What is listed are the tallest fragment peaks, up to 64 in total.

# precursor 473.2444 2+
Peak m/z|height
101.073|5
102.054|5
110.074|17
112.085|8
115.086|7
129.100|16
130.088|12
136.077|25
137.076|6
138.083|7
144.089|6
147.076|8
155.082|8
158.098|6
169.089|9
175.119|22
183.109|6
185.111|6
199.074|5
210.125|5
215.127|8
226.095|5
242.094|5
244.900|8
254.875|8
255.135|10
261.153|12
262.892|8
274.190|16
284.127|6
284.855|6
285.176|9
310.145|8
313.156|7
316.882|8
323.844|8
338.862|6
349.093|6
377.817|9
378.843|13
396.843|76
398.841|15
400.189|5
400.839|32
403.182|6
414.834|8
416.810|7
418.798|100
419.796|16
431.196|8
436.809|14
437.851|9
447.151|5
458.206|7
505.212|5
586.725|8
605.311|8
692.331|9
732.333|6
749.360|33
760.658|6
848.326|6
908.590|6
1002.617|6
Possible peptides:
* VPGSAMEVR (0.90)
Formula: C39H68N12O13S
Intensity explained: 13%
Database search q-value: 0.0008
Organism: Corynebacterium glutamicum
Stretches of unproven order: V1-P2, A5-E7
Interpreted peaks: 102.054 (immonium E); 175.119 (y1); 274.190 (y2); 605.311 (y5); 692.331 (y6); 732.333 (y7-NH3); 749.360 (y7)

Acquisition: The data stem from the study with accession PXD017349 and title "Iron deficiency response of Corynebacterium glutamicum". Sample organism: Corynebacterium glutamicum ATCC 13032. Experimental condition: strain: ATCC 13032; genotype: wild type; material: cells; medium: glucose minimal medium; time: late exponential phase; treatment: regular iron; dose: 36 µM iron. The proteins were cleaved with trypsin. Instrument | TripleTOF 6600.